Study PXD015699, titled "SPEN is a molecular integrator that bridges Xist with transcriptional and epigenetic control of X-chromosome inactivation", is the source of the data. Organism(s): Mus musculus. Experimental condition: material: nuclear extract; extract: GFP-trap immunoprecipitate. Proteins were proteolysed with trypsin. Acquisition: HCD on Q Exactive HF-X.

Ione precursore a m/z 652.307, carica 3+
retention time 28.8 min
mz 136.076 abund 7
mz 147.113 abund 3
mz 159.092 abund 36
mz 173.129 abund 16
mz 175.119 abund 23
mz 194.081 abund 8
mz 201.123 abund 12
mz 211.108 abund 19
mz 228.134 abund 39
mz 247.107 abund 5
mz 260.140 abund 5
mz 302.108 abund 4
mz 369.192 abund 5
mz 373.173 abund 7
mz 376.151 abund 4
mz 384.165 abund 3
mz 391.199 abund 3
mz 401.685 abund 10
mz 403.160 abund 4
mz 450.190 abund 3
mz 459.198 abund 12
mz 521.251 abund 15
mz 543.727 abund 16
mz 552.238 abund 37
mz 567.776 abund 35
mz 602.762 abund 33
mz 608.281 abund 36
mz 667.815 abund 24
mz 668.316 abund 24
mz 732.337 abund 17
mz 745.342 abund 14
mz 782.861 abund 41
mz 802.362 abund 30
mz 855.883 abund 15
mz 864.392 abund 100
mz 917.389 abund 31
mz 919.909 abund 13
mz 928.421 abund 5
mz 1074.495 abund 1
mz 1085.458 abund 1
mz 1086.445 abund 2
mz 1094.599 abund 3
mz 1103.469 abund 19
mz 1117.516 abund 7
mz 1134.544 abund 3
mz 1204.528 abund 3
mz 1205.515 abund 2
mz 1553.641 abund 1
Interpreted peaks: y1 = 175.12, y5^2 = 369.19, y8 = 1134.54, y8^2 = 567.78, y10^2 = 667.82, y11^2 = 732.34, y12^2 = 782.86, y13^2 = 864.39, y14^2 = 928.42, b2 = 228.13, b3 = 391.20, y8-NH3 = 1117.52, y13-NH3^2 = 855.88, y14-NH3^2 = 919.91, b2-NH3 = 211.11, immonium Y = 136.08, y10^2+i = 668.32
Peptide: VQYTEAEPYHNYRER (0.99)
Modifications: none | Elemental formula: C86H123N25O28 | Monoisotopic mass: 1953.8969 Da | Matched intensity: 50% | Cleavages seen: 8 of 14 | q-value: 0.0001 | Source protein: Zinc finger CCCH domain-containing protein 18 (Zc3h18, Q0P678) | Location: 386-400 | Order not shown by the fragments: A6-E7, P8-H10, N11-E14